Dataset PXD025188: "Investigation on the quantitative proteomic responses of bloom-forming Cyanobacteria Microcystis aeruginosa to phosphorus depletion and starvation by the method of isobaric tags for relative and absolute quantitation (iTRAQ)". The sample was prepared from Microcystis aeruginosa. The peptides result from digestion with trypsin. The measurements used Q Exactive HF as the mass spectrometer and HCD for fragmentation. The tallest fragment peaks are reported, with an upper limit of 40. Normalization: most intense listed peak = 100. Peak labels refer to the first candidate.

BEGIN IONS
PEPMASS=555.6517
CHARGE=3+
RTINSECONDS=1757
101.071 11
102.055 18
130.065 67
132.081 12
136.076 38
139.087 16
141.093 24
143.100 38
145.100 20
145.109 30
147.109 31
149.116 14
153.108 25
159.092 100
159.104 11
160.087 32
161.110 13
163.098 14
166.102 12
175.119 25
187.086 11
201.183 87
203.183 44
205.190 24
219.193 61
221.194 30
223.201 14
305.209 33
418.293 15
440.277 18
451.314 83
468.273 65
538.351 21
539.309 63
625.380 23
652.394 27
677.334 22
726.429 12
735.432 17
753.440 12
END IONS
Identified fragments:
| m/z | ion |
|---|---|
| 451.31 | y1 +K[+304.2054] |
| 538.35 | y2 +S |
| 625.38 | y3 +S |
| 726.43 | y4 +T |
| 468.27 | b1 +[+304.2054]-Y |
| 539.31 | b2 +A |
| 652.39 | b3 +I |
| 753.44 | b4 +T |
| 735.43 | b4-H2O |
| 440.28 | a1 |
| 136.08 | imm. Y |
| 159.09 | imm. W |
| 305.21 | whole tag |
Hits:
  [+304.2054]-YAITWTSSK[+304.2054], 0.99
Mods: an iTRAQ 8-plex tag on the N-terminus and an iTRAQ 8-plex tag on K9 | Elemental formula: C63[13C]14H121N17[15N]2O21 | Calculated mass: 1663.9395 Da | Error: -3.7 ppm | Explained intensity: 42% | Bond coverage: 8 of 8 | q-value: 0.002 | Taxon: Microcystis aeruginosa | Neutral mass: 1663.933 Da